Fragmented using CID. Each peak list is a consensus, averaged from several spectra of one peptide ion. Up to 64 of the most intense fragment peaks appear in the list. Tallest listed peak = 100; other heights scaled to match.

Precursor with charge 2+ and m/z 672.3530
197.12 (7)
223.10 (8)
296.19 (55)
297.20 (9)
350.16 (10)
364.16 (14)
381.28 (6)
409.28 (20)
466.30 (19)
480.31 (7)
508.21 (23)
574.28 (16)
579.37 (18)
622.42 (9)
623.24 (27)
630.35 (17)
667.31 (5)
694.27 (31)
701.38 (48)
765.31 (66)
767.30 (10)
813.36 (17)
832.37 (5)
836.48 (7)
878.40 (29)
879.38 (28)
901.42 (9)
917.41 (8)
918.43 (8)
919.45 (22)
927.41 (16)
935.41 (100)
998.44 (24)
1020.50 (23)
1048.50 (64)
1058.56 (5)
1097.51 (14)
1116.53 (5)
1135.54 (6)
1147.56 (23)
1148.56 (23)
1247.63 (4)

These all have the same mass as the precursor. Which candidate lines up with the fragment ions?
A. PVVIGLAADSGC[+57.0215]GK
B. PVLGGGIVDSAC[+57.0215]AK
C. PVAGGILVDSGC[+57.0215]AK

Option A. Matched b and y ion counts: 16 for A, 3 for B and 3 for C.

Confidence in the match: 0.99
Peak labels:
y3 364.16
y5 508.21
y6 623.24
y7 694.27
y8 765.31
y9 878.40
y10 935.41
y11 1048.50
y12 1147.56
y12++ 574.28
b2 197.12
b3 296.19
b4 409.28
b5 466.30
b6 579.37
b9 836.48
y10-H2O 917.41
a4 381.28
y12 iso1 1148.56